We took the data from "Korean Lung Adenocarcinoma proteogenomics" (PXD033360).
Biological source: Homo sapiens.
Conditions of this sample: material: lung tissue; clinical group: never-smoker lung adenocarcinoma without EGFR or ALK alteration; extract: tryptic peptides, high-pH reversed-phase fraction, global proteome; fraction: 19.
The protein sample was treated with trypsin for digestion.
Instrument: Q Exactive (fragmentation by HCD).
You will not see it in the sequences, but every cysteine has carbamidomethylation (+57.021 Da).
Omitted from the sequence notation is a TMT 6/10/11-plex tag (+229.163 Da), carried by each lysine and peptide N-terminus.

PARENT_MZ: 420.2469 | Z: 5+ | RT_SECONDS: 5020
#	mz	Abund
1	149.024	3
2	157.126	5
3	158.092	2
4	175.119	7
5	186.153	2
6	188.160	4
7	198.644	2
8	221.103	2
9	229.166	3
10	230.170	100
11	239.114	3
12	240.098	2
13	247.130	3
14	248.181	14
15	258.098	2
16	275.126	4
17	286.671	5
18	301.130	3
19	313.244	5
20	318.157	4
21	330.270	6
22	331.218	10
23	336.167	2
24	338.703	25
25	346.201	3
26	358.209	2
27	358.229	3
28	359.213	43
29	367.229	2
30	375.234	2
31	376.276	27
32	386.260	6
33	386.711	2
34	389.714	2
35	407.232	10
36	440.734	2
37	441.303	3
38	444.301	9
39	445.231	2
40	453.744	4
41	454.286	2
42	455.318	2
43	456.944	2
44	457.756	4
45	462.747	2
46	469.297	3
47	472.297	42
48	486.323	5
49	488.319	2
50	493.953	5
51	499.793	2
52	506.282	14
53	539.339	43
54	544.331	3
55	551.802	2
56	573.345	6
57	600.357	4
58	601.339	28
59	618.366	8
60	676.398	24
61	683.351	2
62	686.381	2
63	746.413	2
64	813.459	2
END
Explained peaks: 376.276 y_1 +K; 539.339 y_2 +Y; 676.398 y_3 +H; 338.703 y_3++; 813.459 y_4 +H; 407.232 y_4++; 457.756 y_5++ +T; 506.282 y_6++ +P; 456.944 y_7+++ +K; 359.213 b_1 +E; 472.297 b_2 +L; 601.339 b_3 +E; 454.286 b_2-H2O; 331.218 a_1; 444.301 a_2; 573.345 a_3; 221.103 int TH-H2O; 239.114 int TH; 247.130 int HH-CO; 275.126 int HH; 301.130 int HY; 318.157 int PTH-H2O; 336.167 int PTH; 455.318 int KP; 486.323 int QK; 230.170 tag ion
Likeliest peptide: ELEQKPTHHYK
Match confidence: 99%
PTMs: only the fixed ones
Calculated mass: 2096.1987 Da
Backbone bonds with an ion: 10 of 10
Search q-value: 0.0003
Taxon: Homo sapiens
Observed mass: 2096.198 Da
Stretches of unproven order: none